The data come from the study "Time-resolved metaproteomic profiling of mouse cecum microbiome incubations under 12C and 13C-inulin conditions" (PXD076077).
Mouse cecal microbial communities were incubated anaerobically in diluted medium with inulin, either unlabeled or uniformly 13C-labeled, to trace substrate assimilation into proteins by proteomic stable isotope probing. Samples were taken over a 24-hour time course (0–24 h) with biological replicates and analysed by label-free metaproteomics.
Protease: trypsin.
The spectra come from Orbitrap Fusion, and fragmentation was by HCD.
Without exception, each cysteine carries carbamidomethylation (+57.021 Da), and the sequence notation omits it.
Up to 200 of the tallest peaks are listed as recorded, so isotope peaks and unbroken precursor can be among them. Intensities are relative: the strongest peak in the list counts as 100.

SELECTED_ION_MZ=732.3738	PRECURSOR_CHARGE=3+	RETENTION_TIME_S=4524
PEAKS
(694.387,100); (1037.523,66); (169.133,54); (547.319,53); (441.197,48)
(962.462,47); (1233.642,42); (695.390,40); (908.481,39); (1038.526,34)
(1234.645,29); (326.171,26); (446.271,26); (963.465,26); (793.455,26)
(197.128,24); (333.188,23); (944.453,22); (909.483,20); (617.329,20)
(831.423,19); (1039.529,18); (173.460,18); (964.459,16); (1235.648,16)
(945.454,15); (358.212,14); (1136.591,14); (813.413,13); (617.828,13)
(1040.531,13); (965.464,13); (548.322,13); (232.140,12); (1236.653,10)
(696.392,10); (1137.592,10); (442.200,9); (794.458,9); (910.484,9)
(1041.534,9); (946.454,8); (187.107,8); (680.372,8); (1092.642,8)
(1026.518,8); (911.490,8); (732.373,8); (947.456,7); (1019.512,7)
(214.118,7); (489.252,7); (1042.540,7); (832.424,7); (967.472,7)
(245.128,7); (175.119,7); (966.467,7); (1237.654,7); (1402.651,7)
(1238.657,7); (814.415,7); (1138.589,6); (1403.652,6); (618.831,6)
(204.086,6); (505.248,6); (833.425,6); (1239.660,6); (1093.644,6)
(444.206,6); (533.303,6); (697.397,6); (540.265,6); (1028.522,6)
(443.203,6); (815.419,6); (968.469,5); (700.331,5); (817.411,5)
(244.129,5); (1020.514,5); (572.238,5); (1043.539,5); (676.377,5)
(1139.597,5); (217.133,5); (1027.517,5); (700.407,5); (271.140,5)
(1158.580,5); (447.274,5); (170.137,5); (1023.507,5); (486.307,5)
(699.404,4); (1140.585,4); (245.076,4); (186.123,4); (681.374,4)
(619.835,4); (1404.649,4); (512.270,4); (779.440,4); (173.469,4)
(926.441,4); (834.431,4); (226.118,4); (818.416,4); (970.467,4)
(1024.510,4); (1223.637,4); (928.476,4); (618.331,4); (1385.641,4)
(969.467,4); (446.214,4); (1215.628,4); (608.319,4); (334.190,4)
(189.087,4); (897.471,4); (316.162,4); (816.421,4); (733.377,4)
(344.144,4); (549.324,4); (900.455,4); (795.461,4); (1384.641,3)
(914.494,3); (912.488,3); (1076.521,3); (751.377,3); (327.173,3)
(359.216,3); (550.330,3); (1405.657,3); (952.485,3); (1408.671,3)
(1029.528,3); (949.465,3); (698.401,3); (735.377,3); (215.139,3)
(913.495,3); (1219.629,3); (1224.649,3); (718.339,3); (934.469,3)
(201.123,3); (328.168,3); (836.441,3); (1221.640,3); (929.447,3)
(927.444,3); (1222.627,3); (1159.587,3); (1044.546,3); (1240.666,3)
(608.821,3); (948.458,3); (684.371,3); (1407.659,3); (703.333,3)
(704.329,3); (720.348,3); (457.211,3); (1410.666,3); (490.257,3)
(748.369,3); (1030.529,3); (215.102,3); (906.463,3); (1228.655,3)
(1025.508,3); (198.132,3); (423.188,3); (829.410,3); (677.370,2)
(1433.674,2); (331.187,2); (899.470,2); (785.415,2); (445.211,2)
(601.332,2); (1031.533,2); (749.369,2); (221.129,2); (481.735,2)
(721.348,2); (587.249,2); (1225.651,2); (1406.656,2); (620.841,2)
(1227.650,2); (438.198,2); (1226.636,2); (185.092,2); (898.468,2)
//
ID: DVDKP[Oxidation]FLMPIEDVFSITGR (prob. 0.99)
Modifications: oxidation on P5
Molecular formula: C99H155N23O31S
Precursor mass error: +0.7 ppm
Matched intensity: 35%
Backbone bonds with an ion: 13 of 18
Residues the ladder does not order: D1-V2, D3-F6, E11-D12
Peaks accounted for: 441.197: b4-NH3, 962.462: b8, 1233.642: y11, 1234.645: y11 isotope, 446.271: y4, 963.465: b8 isotope, 333.188: y3, 944.453: b8-H2O, 617.329: y11++, 831.423: b7, 1235.648: y11 2nd isotope, 945.454: b8-H2O isotope, 1136.591: y10, 813.413: b7-H2O, 617.828: y11++ isotope, 232.140: y2, 1236.653: y11 3rd isotope, 1137.592: y10 isotope, 442.200: b4-NH3 isotope, 946.454: b8-H2O 2nd isotope, 187.107: a2, 680.372: y6, 732.373: precursor+++, 947.456: b8-H2O 3rd isotope, 489.252: int FLMP, 832.424: b7 isotope, 175.119: y1, 814.415: b7-H2O isotope, 1138.589: y10 2nd isotope, 505.248: int P[Oxidation]FLM, 833.425: b7 2nd isotope, 533.303: y5, 443.203: b4-NH3 2nd isotope, 815.419: b7-H2O 2nd isotope, 700.331: b6-H2O, 1139.597: y10 3rd isotope, 447.274: y4 isotope, 1023.507: y9, 681.374: y6 isotope, 779.440: y7, 834.431: b7 3rd isotope, 1024.510: y9 isotope, 618.331: y11++ 2nd isotope, 1215.628: y11-H2O, 608.319: y11-H2O++, 334.190: y3 isotope, 316.162: y3-NH3, 816.421: b7-H2O 3rd isotope, 344.144: int EDV, 718.339: b6, 934.469: a8, 608.821: y11-H2O++ isotope, 490.257: int FLMP isotope, 215.102: b2, 1025.508: y9 2nd isotope, 481.735: b8++